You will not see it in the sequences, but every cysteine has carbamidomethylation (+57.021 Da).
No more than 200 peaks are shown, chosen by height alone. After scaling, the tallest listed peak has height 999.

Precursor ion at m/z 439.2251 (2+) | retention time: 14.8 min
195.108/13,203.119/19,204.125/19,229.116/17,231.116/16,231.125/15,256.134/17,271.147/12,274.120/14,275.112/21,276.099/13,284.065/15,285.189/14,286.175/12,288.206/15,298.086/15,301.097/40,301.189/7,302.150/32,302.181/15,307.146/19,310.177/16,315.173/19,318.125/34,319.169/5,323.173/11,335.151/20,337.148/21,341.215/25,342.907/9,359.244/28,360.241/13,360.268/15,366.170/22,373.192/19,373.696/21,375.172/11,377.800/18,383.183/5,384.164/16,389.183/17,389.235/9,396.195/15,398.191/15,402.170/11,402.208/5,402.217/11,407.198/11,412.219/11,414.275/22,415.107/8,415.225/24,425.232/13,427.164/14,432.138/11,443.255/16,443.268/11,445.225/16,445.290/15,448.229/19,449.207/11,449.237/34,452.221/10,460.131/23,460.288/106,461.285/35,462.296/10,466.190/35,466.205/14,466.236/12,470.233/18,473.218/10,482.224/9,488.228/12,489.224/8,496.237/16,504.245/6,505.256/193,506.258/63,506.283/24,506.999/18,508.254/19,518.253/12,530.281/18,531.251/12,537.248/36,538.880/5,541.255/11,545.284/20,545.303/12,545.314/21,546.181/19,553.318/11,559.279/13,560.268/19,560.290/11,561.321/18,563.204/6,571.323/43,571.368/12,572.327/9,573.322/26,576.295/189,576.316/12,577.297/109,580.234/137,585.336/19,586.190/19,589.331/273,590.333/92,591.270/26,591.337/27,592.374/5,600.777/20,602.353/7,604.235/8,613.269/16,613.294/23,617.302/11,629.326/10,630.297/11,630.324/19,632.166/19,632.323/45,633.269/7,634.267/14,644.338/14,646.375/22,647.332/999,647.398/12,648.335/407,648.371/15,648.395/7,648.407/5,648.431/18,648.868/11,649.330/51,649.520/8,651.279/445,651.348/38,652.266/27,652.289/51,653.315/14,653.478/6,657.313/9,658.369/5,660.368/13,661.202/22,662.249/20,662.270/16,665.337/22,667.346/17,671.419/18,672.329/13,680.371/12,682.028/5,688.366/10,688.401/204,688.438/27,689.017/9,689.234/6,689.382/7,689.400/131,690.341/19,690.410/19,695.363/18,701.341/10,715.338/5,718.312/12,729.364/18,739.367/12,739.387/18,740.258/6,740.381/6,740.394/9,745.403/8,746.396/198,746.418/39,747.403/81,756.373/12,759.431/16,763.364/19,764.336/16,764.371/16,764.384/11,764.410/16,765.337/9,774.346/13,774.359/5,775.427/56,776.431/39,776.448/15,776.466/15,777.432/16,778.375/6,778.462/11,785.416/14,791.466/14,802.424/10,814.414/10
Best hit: MVAAGICR
P(correct): 99%
Modifications: only the fixed ones; Precursor error: +5.3 ppm; Share of listed intensity explained: 37%; Bonds covered: 6 of 7; Taxon: Homo sapiens
Explained peaks: a2 = 203.119 | b2 = 231.116 | b3 = 302.150 | y2-NH3 = 318.125 | y2 = 335.151 | b4 = 373.192 | y7++ = 373.696 | y3 = 448.229 | y4-NH3 = 488.228 | y4 = 505.256 | y4 13C = 506.258 | y5 = 576.295 | y5 13C = 577.297 | y6-NH3 = 630.297 | y6 = 647.332 | y6 13C = 648.335 | y7-NH3 = 729.364 | y7 = 746.396 | y7 13C = 747.403

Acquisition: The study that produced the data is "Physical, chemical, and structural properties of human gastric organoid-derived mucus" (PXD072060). Organisms in this study: Homo sapiens and Sus scrofa domesticus. Proteolysis: trypsin. MS/MS acquired on Bruker Daltonics timsTOF series.